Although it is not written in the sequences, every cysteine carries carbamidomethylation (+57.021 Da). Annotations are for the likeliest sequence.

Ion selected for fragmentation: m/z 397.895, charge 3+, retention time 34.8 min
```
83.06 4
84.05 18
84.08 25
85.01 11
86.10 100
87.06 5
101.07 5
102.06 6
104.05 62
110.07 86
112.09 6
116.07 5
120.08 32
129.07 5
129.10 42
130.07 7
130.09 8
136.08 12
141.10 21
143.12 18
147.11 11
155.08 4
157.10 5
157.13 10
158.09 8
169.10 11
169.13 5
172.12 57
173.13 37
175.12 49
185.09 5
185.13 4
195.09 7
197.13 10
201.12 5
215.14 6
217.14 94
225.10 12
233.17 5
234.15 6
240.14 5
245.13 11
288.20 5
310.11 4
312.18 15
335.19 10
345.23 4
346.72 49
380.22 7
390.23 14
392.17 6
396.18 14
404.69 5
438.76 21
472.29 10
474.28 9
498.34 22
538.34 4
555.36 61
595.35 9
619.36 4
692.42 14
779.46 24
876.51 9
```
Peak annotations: 86.10 (immonium L/I), 104.05 (immonium M), 110.07 (immonium H), 112.09 (immonium R-NH3), 141.10 (AP-CO internal), 155.08 (GP internal), 157.10 (PS-CO internal), 157.13 (IA-CO internal), 158.09 (y1-NH3), 169.10 (AP internal), 175.12 (y1), 185.09 (PS internal), 185.13 (IA internal), 195.09 (HG internal), 217.14 (a2), 225.10 (SH internal), 245.13 (b2), 288.20 (y2), 346.72 (y6^2), 390.23 (y7^2), 438.76 (y8^2), 474.28 (y9^2), 498.34 (y4), 538.34 (y5-NH3), 555.36 (y5), 692.42 (y6), 779.46 (y7), 876.51 (y8)
Candidates:
1) MIAPSHGPILR (very high)
Elemental formula: C53H90N16O13S
Calculated monoisotopic mass: 1190.6594 Da
Matched intensity: 62%
Bond coverage: 8 of 10
Source protein: Flavo-diiron protein FprA1 (fprA, Q1Q106)
Residues: 216-226
Organism: Kuenenia stuttgartiensis
Precursor neutral mass: 1190.663 Da
Residues whose order the peaks leave open: M1-I2, P8-I9

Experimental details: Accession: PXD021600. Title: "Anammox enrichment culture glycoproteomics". The study's record names Candidatus Kuenenia stuttgartensis and Candidatus Brocadia sapporoensis. Experimental condition: material: enrichment culture biomass. Protease used: trypsin. For these measurements the instrument was Q Exactive and fragmentation was done by HCD.